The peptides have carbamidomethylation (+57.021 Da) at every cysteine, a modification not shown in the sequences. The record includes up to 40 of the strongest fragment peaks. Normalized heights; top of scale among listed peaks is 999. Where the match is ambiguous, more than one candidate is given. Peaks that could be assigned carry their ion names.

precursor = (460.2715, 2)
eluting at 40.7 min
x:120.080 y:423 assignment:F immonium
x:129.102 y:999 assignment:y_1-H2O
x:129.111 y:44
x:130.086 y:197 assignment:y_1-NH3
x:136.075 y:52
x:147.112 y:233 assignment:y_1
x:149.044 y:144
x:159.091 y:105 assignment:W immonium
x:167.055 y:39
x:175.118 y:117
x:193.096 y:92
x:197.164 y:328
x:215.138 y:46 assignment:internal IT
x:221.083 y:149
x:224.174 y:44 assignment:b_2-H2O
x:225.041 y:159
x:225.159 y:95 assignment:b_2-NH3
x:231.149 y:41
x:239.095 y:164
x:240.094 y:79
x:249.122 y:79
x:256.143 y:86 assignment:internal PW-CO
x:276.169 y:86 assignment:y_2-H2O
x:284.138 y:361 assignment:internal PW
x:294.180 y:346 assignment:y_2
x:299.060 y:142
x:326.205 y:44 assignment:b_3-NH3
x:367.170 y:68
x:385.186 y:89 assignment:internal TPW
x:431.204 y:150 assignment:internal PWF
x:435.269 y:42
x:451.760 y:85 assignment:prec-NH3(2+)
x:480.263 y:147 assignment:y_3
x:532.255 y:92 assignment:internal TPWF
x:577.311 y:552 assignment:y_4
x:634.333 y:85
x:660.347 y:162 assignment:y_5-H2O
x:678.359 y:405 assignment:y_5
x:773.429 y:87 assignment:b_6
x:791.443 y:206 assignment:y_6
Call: KITPWFK
Match confidence: 99%
Bonds covered: 6 of 6; Protein's organism: Homo sapiens

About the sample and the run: The sample was taken from Homo sapiens. How were the ions fragmented? By HCD.